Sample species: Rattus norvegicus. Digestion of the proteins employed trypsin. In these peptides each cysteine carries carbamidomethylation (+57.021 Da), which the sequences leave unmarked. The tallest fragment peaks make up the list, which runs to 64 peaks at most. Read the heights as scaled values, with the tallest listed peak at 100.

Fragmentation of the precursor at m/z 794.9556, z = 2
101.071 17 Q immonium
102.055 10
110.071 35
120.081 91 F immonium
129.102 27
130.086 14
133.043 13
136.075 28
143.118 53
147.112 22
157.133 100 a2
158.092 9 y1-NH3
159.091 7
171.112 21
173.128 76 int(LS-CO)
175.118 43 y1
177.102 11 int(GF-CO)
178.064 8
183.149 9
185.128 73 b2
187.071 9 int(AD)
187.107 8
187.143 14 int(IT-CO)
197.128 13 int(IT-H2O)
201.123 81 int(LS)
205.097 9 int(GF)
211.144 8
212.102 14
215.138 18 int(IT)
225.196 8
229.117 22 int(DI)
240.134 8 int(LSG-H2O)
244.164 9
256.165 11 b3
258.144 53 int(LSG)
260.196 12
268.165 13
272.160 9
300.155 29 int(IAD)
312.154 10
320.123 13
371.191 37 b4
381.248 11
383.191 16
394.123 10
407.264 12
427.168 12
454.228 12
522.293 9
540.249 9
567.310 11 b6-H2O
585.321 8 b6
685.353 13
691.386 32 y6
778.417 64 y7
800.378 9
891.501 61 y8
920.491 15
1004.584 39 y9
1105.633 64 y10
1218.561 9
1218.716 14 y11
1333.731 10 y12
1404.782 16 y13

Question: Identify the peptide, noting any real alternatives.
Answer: AIADITLLSGFQALR (confidence 99%)

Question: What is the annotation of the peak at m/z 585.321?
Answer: m/z 585.321 is assigned as b6, that is, the first 6 residues (AIADIT), charge 1+.

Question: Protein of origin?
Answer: Complement C4 (C4, P08649), residues 1477 to 1491; number of other genes with the same peptide: 3.

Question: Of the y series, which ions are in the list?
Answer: y1, y6, y7, y8, y9, y10, y11, y12 and y13.

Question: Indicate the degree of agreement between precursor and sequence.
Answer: The deviation from the calculated m/z of 794.9565 is -1.1 ppm.